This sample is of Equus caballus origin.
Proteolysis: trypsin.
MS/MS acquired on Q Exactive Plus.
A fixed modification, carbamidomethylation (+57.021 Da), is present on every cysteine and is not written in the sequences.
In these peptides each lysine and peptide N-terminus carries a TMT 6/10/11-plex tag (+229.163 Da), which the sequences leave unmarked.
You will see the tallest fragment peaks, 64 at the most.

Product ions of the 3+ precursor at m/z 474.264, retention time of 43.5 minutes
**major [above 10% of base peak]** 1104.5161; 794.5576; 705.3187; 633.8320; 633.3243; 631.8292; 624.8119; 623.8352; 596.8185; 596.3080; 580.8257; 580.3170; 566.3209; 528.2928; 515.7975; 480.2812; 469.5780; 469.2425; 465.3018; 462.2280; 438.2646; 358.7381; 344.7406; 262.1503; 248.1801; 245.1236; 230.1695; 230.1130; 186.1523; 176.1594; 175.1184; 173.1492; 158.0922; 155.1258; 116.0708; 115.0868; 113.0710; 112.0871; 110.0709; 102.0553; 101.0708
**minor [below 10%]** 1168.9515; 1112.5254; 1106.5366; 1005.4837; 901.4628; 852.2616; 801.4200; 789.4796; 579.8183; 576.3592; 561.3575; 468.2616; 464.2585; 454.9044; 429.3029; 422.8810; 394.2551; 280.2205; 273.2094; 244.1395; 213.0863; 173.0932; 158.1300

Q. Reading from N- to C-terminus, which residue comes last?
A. Arginine (R).

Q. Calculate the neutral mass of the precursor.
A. 1419.770 Da, i.e. (m/z − 1.00728) × 3.

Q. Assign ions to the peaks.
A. 102.0553 E immonium, 112.0871 R-NH3 immonium, 158.0922 y1-NH3, 175.1184 y1, 230.1695 whole tag, 244.1395 y2-H2O, 245.1236 y2-NH3, 262.1503 y2, 358.7381 b2^2, 394.2551 b3^2, 462.2280 y4, 468.2616 parent-H2O^3, 480.2812 b5^2, 515.7975 b6^2, 580.3170 b7^2, 623.8352 b8^2, 705.3187 y7

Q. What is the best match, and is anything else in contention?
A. KEAGDAESR
Match probability: 99%
Close rivals: none found

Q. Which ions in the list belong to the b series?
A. b2, b3, b5, b6, b7 and b8.